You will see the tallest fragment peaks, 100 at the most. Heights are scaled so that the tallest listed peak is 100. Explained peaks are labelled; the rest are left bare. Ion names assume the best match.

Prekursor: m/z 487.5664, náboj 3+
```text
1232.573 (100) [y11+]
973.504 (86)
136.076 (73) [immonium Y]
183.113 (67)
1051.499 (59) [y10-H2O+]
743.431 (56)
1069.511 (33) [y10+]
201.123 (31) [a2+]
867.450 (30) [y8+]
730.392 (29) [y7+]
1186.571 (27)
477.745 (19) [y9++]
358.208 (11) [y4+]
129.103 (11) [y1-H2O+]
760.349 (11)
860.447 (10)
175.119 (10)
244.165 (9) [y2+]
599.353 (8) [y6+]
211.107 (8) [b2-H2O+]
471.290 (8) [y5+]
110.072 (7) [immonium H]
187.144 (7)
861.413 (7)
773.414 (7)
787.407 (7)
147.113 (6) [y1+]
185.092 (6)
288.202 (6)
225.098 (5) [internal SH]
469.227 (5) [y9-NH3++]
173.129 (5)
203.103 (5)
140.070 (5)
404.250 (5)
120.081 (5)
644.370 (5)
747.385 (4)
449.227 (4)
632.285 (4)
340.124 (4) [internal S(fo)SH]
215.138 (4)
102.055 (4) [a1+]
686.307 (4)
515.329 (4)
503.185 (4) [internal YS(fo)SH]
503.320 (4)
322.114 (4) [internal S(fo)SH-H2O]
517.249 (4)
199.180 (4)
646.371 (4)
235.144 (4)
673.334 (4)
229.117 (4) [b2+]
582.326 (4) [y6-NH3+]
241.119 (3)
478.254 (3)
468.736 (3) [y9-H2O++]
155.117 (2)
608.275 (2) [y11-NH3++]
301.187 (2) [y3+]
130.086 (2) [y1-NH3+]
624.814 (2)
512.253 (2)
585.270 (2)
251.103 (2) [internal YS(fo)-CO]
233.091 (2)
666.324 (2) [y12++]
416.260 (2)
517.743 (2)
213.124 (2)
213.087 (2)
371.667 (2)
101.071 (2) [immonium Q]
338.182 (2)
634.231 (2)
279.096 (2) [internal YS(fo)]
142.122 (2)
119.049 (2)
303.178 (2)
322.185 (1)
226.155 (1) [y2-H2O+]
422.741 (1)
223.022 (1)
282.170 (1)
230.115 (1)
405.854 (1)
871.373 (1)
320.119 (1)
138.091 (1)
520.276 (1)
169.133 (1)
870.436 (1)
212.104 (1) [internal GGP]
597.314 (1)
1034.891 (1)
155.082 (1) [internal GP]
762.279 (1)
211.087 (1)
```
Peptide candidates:
#1 EVYS(fo)SHMQLGGPK - good, 85%
#2 another sequence or form - speculative, 15%
Modifications: formylation on S4; Error: +0.6 ppm; Share of listed intensity explained: 53%; Observed mass: 1459.677 Da; Order not shown by the fragments: none

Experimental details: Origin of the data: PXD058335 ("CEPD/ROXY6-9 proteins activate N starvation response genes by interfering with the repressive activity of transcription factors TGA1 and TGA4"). The specimen is from Arabidopsis thaliana. Roots labeled with 150 µM biotin for 1 h; streptavidin bead enrichment of biotinylated proteins, SDS-PAGE in-gel trypsin digest, C18 StageTip cleanup; nanoLC-MS/MS on Q Exactive HF, DDA top10 HCD. Experimental condition: strain: Col-0; material: root; treatment: biotin 150 µM, 1 h; extract: streptavidin pull-down of biotinylated proteins. For digestion, trypsin was used. The data come from Q Exactive HF. Note that fragments of known charge are reported as if singly charged.